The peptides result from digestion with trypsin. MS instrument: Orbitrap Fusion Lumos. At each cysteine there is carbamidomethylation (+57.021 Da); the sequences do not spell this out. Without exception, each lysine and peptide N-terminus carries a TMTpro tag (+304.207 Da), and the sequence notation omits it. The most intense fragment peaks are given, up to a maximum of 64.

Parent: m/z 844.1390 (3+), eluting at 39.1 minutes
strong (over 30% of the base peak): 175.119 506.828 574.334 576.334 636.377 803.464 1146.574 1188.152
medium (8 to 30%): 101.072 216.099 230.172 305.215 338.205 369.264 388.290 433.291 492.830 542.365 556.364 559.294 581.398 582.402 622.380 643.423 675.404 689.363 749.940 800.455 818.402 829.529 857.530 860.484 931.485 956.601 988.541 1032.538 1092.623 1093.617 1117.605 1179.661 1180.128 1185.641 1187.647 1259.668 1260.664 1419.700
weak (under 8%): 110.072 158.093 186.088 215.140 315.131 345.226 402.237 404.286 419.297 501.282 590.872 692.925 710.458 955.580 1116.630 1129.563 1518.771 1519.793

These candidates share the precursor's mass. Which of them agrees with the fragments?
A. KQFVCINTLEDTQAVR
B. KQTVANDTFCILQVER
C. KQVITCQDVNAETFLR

Selected: A, KQFVCINTLEDTQAVR. Matched b and y ion counts: 19 for A, 3 for B and 3 for C.

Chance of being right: 0.99
Ions assigned:
175.12 y1 +R
345.23 y3 +AV
574.33 y5 +TQ
689.36 y6 +D
818.40 y7 +E
931.49 y8 +L
1032.54 y9 +T
1146.57 y10 +N
1259.67 y11 +I
1419.70 y12 +C
1518.77 y13 +V
369.26 b1^2 +K
433.29 b2^2 +Q
506.83 b3^2 +F
556.36 b4^2 +V
636.38 b5^2 +C
692.93 b6^2 +I
749.94 b7^2 +N
800.46 b8^2 +T
158.09 y1-NH3
1129.56 y10-NH3
215.14 int(TL)
216.10 int(NT)
101.07 Q immonium
305.22 tag ion
1260.66 y11 isotope